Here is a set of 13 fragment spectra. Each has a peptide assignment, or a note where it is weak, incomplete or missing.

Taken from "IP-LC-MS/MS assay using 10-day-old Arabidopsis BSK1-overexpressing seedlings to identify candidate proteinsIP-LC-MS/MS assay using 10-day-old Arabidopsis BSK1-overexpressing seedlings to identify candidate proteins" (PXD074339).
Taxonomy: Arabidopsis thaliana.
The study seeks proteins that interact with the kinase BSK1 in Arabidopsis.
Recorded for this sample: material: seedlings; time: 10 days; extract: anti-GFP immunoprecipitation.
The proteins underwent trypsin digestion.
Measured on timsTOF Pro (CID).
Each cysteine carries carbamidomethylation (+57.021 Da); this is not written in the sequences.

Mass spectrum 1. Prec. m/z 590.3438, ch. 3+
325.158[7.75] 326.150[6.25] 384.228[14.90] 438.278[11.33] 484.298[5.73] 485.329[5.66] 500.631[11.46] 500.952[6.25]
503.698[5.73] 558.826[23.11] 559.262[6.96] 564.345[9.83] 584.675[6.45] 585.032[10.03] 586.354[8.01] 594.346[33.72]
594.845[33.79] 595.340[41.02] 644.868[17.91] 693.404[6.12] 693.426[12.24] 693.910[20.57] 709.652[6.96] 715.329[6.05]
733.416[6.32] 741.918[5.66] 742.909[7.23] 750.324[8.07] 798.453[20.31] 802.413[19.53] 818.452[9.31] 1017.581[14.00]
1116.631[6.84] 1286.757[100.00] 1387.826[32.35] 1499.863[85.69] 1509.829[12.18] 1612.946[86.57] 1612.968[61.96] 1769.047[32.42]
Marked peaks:
y7: 818.452
y9 +KA: 1017.581
y10 +V: 1116.631
y10²⁺: 558.826
y11²⁺ +A: 594.346
y12 +V: 1286.757
y13²⁺ +V: 693.404
y14 +N: 1499.863
y15 +L: 1612.946
b4: 384.228
y14-NH3²⁺: 741.918
y15-NH3²⁺: 798.453
b6-H2O: 564.345
precursor-NH3³⁺: 584.675
precursor: 1769.047
y11²⁺ M+1: 594.845
Call: GVLNVVAVKAPGFGERR 90%

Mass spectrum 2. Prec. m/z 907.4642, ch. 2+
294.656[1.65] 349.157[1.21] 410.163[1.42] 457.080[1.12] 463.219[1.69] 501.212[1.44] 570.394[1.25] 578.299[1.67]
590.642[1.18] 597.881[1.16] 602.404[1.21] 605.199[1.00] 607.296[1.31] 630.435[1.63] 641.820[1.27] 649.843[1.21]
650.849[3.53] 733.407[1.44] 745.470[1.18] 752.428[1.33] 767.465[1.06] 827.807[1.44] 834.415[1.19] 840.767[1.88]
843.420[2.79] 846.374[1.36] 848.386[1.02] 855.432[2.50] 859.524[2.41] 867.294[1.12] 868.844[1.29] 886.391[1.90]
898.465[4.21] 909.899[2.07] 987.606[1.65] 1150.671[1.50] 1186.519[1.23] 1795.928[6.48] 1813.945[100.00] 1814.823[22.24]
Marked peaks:
y5: 630.435
y6 +D: 745.470
y7 +N: 859.524
y8 +K: 987.606
y9 +Y: 1150.671
y12²⁺ +NSN: 733.407
b3 +YAN: 349.157
b14²⁺: 834.415
precursor-H2O²⁺: 898.465
precursor: 1813.945
Call: YANNSNYKNDTIIRK 90%

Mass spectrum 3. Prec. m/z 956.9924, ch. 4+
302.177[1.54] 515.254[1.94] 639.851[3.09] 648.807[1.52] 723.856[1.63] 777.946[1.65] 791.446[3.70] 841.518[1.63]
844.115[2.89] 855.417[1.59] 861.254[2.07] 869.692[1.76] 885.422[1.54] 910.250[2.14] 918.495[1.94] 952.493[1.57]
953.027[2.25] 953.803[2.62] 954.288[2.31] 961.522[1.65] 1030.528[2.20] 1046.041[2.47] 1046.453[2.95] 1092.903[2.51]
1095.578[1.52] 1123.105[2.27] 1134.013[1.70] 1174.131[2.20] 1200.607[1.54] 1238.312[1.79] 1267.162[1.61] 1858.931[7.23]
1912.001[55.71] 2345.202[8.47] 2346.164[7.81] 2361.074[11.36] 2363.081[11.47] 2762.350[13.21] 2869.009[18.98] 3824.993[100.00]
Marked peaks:
y8: 885.422
y12²⁺: 648.807
y17: 1858.931
y22: 2346.164
precursor-H2O⁴⁺: 952.493
Call: LLEGDPLKVDQSALTGESLPVTKHPGQEVFSGSTCK 60%

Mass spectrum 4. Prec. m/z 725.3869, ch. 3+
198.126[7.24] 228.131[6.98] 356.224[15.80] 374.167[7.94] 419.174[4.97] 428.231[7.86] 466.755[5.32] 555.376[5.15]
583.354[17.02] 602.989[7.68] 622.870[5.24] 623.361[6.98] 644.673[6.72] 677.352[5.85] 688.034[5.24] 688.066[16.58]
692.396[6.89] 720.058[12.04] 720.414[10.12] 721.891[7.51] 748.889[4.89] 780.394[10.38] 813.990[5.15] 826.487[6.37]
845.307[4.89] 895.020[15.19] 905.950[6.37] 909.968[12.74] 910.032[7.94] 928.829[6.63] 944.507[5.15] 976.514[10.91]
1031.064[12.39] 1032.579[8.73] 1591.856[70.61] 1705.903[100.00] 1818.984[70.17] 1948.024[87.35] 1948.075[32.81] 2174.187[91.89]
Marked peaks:
y9: 1032.579
y14: 1591.856
y15 +N: 1705.903
y16 +I: 1818.984
y17 +E: 1948.024
y18²⁺ +L: 1031.064
b3 +ILE: 356.224
b5 +IN: 583.354
b8²⁺ +PDH: 466.755
precursor: 2174.187
Call: ILEINPDHPIIKDLNAACK 90%

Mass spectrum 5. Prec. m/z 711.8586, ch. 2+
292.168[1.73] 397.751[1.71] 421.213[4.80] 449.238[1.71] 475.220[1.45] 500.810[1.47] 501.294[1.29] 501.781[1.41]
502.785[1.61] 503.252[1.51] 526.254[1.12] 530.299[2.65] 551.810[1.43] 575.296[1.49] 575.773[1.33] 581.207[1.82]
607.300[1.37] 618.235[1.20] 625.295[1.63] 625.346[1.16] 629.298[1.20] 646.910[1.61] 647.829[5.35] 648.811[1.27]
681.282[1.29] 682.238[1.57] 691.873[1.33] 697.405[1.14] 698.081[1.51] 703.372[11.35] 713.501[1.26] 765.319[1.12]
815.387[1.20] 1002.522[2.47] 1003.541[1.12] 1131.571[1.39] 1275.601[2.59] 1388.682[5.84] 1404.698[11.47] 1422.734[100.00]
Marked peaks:
y5: 530.299
y9: 1002.522
y10 +E: 1131.571
b2 +KY: 292.168
b3 +E: 421.213
precursor: 1422.734
Call: KYEMGRQPANTK 90%

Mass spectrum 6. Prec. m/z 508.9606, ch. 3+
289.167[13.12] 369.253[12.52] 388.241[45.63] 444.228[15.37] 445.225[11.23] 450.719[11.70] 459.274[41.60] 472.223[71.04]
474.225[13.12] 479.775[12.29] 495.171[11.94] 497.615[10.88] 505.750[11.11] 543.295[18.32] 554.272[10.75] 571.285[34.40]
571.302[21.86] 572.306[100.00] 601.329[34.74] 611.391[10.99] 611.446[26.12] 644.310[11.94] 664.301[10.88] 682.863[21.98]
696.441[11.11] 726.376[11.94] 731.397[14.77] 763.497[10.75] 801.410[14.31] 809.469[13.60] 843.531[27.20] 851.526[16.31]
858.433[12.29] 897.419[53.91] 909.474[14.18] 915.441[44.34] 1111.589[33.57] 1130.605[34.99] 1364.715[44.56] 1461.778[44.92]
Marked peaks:
y2 +NR: 289.167
y3 +V: 388.241
y4 +A: 459.274
y8: 801.410
y9 +G: 858.433
b9-H2O: 763.497
Call: IKVIGVGGGGNNAVNR 90%

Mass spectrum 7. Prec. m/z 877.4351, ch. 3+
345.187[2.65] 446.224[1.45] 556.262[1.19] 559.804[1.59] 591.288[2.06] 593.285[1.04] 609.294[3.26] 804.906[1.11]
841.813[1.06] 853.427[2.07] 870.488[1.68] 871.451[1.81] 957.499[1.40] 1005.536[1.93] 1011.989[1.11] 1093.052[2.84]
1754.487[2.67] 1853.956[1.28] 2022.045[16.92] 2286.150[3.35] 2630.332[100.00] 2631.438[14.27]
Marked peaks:
y8: 1005.536
y9²⁺ +I: 559.804
y16: 1853.956
y18 +PA: 2022.045
y19²⁺ +Y: 1093.052
y20 +T: 2286.150
b3 +TDK: 345.187
b4 +T: 446.224
b5 +Y: 609.294
b5-H2O: 591.288
b15-NH3²⁺: 804.906
b16-NH3²⁺: 853.427
precursor-H2O³⁺: 871.451
precursor: 2630.332
Call: TDKTYPAGFMDVVSIPKTNENFR 60%

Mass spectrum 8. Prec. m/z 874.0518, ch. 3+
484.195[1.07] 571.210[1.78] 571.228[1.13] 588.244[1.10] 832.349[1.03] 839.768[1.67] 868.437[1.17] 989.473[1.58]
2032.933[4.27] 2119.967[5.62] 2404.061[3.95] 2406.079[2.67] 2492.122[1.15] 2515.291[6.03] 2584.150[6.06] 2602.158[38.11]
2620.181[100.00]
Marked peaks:
y21: 2032.933
y22 +S: 2119.967
y27: 2492.122
b7: 588.244
b7-NH3: 571.210
Call: QSGGGNSGGGGGGGRPCYSCGEVGHLAK 60%

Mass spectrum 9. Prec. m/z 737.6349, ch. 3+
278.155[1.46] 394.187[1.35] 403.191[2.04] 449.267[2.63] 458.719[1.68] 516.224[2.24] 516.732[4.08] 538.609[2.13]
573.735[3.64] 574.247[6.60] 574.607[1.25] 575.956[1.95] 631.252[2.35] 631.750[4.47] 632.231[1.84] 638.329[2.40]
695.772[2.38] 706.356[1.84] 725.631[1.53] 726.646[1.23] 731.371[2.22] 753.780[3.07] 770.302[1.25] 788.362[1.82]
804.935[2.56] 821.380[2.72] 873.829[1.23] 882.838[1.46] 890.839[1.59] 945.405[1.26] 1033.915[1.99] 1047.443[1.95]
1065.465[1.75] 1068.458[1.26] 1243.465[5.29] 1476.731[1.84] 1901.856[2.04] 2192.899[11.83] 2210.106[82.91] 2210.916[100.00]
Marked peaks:
y2 +MK: 278.155
y6: 706.356
y7 +D: 821.380
b6²⁺: 394.187
b8²⁺ +ED: 516.224
b9²⁺ +D: 573.735
b10²⁺ +D: 631.252
b11²⁺ +E: 695.772
y9-H2O: 1047.443
precursor: 2210.916
Call: RKEEDEEDDDEDEEAVMK 90%

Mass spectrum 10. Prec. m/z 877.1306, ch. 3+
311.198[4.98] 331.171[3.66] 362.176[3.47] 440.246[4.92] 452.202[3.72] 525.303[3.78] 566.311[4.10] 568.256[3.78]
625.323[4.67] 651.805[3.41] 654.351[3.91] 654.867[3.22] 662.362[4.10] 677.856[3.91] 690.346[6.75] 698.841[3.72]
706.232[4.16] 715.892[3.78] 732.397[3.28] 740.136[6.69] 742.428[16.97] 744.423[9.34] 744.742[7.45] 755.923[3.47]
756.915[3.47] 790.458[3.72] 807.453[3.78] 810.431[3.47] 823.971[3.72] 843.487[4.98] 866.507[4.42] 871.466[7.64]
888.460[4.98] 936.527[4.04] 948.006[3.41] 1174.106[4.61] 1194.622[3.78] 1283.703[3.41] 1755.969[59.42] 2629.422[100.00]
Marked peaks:
y8: 742.428
y9²⁺ +H: 440.246
y11²⁺ +IG: 525.303
b6: 625.323
b8 +KI: 866.507
b13²⁺: 654.351
precursor-NH3³⁺: 871.466
precursor: 2629.422
Call: LGLDPEKINVNGGAMAIGHPLGATGAR 60%

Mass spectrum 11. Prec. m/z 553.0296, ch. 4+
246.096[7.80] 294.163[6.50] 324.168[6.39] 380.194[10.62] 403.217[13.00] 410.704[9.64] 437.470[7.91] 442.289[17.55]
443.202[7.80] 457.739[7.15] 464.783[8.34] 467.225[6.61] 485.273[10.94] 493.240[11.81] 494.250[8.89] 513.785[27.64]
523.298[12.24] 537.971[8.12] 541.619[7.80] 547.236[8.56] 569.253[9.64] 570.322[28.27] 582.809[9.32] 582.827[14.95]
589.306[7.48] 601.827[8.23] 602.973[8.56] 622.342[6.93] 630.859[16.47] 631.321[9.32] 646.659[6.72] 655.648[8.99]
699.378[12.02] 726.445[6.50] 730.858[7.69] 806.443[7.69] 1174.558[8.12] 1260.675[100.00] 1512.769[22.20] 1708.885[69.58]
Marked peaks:
y4: 442.289
y7 +GRA: 726.445
y10²⁺ +GGE: 485.273
y11²⁺ +G: 513.785
y13 +PH: 1260.675
y14²⁺ +H: 699.378
y15 +D: 1512.769
y17 +PV: 1708.885
internal MN: 246.096
Call: GVVMNPVDHPHGGGEGRAPIGR 90%

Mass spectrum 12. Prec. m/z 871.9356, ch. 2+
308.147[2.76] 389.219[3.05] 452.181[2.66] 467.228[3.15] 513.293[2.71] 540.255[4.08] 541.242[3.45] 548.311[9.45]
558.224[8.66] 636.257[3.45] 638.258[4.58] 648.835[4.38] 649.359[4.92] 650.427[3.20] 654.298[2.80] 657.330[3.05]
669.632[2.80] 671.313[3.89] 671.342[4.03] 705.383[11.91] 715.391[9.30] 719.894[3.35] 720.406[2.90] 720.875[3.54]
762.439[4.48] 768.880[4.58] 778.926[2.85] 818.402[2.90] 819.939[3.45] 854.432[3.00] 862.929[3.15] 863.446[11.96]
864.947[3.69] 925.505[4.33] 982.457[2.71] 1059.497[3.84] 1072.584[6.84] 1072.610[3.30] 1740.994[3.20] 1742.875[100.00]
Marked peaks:
y5: 548.311
y6 +T: 649.359
y7 +I: 762.439
y8 +Y: 925.505
y9 +F: 1072.584
b5: 558.224
b6 +I: 671.313
precursor-H2O²⁺: 862.929
precursor: 1742.875
Call: EGQNEIFYITGESKK 90%

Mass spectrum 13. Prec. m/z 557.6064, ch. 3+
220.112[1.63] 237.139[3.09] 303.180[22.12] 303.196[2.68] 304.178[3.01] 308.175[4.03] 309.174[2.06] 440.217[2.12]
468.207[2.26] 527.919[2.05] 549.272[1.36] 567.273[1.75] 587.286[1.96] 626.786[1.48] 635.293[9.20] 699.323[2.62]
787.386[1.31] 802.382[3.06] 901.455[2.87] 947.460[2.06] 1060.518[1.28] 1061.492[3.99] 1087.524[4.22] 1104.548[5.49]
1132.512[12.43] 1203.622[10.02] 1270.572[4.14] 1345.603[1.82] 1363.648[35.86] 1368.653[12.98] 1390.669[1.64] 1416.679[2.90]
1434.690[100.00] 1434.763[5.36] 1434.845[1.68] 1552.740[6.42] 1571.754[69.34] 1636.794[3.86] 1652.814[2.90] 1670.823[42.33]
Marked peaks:
y2 +QR: 303.180
y10: 1104.548
y11 +V: 1203.622
y12 +C: 1363.648
y13 +A: 1434.690
y14 +H: 1571.754
b2 +VH: 237.139
b3 +A: 308.175
b4 +C: 468.207
b5 +V: 567.273
b13: 1368.653
y10-NH3: 1087.524
y13-H2O: 1416.679
b5-H2O: 549.272
precursor: 1670.823
Call: VHACVGGTSVREDQR 90%